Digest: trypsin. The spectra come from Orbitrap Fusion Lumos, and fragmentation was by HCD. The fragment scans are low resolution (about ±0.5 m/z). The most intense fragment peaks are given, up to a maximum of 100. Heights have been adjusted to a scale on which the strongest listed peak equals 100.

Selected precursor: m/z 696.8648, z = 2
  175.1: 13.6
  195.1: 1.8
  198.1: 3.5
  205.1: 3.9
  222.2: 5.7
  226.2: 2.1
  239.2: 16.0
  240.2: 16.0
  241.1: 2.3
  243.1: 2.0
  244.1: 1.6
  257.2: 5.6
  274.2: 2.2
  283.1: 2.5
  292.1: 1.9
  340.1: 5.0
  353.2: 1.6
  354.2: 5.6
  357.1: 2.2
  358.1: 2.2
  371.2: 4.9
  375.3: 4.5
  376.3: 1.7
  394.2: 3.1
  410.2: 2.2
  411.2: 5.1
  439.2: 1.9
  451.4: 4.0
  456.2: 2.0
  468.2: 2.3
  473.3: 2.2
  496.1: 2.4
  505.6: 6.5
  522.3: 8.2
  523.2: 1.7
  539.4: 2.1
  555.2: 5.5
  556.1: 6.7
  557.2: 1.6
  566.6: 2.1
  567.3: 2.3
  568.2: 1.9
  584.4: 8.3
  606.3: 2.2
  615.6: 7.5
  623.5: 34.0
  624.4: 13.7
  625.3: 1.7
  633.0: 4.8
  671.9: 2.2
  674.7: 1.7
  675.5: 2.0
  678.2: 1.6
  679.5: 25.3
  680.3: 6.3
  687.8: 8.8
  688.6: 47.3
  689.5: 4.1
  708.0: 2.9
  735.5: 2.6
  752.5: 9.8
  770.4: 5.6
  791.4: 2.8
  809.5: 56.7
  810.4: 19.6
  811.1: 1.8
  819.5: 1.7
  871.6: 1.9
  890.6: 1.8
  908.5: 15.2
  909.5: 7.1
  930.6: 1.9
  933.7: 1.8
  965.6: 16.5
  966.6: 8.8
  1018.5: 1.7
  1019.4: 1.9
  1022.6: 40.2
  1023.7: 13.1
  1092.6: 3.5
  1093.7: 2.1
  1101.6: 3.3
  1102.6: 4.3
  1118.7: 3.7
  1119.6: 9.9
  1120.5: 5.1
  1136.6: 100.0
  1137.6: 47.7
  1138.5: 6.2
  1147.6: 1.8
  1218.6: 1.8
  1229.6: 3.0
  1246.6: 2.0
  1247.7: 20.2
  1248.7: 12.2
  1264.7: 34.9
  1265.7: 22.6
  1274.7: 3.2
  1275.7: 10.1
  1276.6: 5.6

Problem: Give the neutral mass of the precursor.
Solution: The m/z less the proton mass (1.00728), all multiplied by 2, is 1391.715 Da.

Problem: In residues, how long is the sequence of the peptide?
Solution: 13 residues.

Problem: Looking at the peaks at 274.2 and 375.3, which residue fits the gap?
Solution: They sit 101.1 apart, and that matches threonine (T) (residue mass 101.0).

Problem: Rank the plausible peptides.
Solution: KQNGGVGETFTVR - very strong, 99%

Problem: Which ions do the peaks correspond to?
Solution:
m/z 175.1: y1
m/z 239.2: b2-H2O
m/z 274.2: y2
m/z 354.2: b3-NH3
m/z 371.2: b3
m/z 375.3: y3
m/z 411.2: b4-NH3
m/z 468.2: b5-NH3
m/z 522.3: y4
m/z 523.2: y4 isotope
m/z 567.3: b6-NH3
m/z 584.4: b6
m/z 623.5: y5
m/z 633.0: y12²⁺
m/z 687.8: parent-H2O²⁺
m/z 735.5: y6-NH3
m/z 752.5: y6
m/z 770.4: b8
m/z 791.4: y7-H2O
m/z 809.5: y7
m/z 810.4: y7 isotope
m/z 908.5: y8
m/z 909.5: y8 isotope
m/z 965.6: y9
m/z 966.6: y9 isotope
m/z 1022.6: y10
m/z 1023.7: y10 isotope
m/z 1101.6: b11-H2O
m/z 1102.6: b11-NH3
m/z 1118.7: y11-H2O
m/z 1119.6: b11
m/z 1120.5: b11 isotope
m/z 1136.6: y11
m/z 1137.6: y11 isotope
m/z 1247.7: y12-NH3
m/z 1248.7: y12-NH3 isotope
m/z 1264.7: y12
m/z 1265.7: y12 isotope

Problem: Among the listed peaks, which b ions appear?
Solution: b3, b6, b8 and b11.

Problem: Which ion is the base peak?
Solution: Ion: y11. m/z: 1136.6. Corresponds to the last 11 residues (NGGVGETFTVR), charge 1+.